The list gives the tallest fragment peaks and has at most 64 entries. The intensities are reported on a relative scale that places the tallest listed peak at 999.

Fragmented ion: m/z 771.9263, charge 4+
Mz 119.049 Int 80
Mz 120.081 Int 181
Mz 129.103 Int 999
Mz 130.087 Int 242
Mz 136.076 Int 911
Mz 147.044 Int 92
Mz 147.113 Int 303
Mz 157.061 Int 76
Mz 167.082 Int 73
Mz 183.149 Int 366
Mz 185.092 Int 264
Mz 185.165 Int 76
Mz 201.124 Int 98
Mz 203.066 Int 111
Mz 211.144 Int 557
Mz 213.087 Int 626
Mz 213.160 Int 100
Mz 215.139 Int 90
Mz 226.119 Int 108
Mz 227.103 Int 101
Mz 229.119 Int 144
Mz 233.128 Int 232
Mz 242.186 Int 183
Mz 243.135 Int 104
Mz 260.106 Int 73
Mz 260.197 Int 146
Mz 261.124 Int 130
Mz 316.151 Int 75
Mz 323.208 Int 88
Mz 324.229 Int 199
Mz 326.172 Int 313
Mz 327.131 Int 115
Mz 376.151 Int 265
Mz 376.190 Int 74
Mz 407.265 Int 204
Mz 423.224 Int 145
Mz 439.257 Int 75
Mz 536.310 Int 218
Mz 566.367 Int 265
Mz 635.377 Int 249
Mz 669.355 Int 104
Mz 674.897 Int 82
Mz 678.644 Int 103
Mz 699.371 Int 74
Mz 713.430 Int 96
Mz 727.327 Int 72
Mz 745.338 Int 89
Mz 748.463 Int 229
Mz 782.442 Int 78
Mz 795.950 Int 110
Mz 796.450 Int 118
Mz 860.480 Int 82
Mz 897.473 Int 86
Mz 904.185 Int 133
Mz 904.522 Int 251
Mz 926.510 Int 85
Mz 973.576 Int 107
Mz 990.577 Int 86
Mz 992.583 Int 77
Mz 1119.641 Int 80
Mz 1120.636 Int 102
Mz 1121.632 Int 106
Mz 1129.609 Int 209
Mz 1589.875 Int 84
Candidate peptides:
1) YPDPLIKPNDTIKLDLEENKIVEFIK (prob. 90%)
Error: -1.1 ppm | Share of listed intensity explained: 57% | Neutral mass: 3083.676 Da
Ion assignments: {"Imm-F": 120.081, "y1-H2O": 129.103, "y1-NH3": 130.087, "Imm-Y": 136.076, "y1": 147.113, "a2": 233.128, "y2-H2O": 242.186, "y2": 260.197, "b2": 261.124, "internal PLI": 324.229, "internal DPL": 326.172, "internal PND": 327.131, "b3": 376.151, "internal VEF": 376.190, "y3": 407.265, "internal PDPL": 423.224, "internal DPLI": 439.257, "y4": 536.310, "y5": 635.377, "internal PNDTIK": 669.355, "b6": 699.371, "y6": 748.463, "b14-H2O++": 795.950, "b14-H2O++ isotope": 796.450, "y8-NH3": 973.576, "y9": 1119.641, "y9 isotope": 1120.636, "y9 2nd isotope": 1121.632, "y19++": 1129.609, "y13": 1589.875}

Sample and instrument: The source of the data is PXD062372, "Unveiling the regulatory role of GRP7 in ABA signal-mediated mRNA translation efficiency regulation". Sample source (organism): Arabidopsis thaliana. Experimental condition: material: seedlings, 3 days old; strain: Col-0; genotype: pACTIN2::FLAG-eL18y transgenic; extract: anti-FLAG immunoprecipitate; method: in-gel digest, nanoLC-MS/MS Q Exactive. The proteins had been digested by trypsin. Method used for fragmentation: HCD.